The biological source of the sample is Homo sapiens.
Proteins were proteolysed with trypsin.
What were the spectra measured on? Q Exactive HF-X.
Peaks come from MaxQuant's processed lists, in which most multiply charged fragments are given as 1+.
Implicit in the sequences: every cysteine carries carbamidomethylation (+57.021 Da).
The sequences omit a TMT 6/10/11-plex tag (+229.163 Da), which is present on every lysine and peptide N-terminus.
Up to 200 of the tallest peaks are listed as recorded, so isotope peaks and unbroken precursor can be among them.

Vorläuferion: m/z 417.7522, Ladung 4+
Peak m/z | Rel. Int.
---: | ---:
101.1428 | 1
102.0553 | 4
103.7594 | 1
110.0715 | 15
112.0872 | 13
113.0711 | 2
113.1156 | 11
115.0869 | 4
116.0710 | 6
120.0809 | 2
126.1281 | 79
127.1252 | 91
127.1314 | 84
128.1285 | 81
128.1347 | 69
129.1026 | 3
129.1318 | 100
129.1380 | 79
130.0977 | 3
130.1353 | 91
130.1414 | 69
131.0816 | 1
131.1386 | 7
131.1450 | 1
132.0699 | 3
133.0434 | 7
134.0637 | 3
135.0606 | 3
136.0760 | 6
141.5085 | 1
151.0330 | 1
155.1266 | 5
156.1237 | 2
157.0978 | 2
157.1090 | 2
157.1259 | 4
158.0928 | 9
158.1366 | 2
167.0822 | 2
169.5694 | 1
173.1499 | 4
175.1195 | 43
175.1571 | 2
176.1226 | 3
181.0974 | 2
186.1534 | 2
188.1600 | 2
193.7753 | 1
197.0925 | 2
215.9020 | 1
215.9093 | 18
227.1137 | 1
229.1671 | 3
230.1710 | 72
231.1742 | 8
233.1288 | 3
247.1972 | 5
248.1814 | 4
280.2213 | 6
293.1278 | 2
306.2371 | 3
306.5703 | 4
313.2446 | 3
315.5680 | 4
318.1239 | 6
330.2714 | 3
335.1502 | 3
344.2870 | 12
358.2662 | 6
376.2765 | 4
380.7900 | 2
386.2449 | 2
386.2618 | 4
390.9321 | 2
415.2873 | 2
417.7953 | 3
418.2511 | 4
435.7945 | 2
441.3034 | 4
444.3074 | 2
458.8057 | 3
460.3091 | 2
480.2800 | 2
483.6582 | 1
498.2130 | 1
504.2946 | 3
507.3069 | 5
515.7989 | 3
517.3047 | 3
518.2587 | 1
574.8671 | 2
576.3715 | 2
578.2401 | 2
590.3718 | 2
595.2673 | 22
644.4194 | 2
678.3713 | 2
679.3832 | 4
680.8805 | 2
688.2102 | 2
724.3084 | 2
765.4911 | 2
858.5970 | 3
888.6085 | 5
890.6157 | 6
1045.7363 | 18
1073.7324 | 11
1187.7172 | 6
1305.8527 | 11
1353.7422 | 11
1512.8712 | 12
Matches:
- KKEPYCR | 99%
Modified residues: only the fixed ones; Intensity explained: 77%; Taxon: Homo sapiens; Measured neutral mass: 1666.980 Da; Order not fixed by the main ion series: K1-K2
Labelled peaks:
tag reporter: 129.1318
tag reporter: 127.1252
tag reporter: 130.1353
tag reporter: 127.1314
tag reporter: 128.1285
tag reporter: 129.1380
tag reporter: 126.1281
whole tag: 230.1710
tag reporter: 128.1347
tag reporter: 130.1414
y1: 175.1195
y4: 595.2673
a3: 1045.7363
imm R-NH3: 112.0872
b3: 1073.7324
y1-NH3: 158.0928
whole tag iso1: 231.1742
imm C(cam): 133.0434
tag reporter: 131.1386
y2-NH3: 318.1239
imm Y: 136.0760
b2³⁺: 315.5680
imm E: 102.0553
y2: 335.1502
y1 iso1: 176.1226
y4-NH3: 578.2401
y1-H2O: 157.1090
y5: 724.3084
b4³⁺: 390.9321
tag reporter: 131.1450
y3: 498.2130